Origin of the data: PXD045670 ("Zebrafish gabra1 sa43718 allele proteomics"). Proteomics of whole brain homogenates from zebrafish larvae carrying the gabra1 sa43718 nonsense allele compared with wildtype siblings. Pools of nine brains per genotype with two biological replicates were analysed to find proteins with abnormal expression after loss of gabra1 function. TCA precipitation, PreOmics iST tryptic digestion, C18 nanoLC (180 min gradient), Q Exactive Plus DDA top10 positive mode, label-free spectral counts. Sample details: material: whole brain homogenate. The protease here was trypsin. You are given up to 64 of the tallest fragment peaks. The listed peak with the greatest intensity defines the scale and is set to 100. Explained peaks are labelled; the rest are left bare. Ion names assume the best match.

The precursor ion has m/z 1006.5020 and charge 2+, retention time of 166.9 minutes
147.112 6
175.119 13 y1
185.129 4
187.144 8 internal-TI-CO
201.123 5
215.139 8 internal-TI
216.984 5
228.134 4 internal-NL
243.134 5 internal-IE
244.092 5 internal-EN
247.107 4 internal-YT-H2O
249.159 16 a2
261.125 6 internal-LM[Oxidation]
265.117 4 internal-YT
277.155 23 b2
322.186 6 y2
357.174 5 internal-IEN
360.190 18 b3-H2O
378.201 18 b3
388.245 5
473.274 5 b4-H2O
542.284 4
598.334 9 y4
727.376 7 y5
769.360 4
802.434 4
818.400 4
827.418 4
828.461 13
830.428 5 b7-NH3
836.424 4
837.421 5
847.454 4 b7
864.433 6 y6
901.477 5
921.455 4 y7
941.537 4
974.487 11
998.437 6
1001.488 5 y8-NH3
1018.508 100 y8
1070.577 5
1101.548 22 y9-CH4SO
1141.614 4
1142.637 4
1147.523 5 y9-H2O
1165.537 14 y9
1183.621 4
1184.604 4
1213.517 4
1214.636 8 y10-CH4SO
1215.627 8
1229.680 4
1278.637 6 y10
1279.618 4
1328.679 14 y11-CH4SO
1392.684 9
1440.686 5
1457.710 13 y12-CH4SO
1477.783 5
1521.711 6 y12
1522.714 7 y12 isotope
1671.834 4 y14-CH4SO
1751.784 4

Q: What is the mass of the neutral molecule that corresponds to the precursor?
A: First m/z − 1.00728, then × 2: 2010.989 Da.

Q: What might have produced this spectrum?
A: LYTIENLM[Oxidation]PGHEYIFR
Conf.: very strong, 99%
Next best: none found

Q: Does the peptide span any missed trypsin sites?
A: Count: 0.

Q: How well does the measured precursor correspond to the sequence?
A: Error +1.0 ppm vs. calculated m/z 1006.5009.

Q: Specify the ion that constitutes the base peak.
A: mz=1018.508; ion=y8; description=the last 8 residues (PGHEYIFR), charge 1+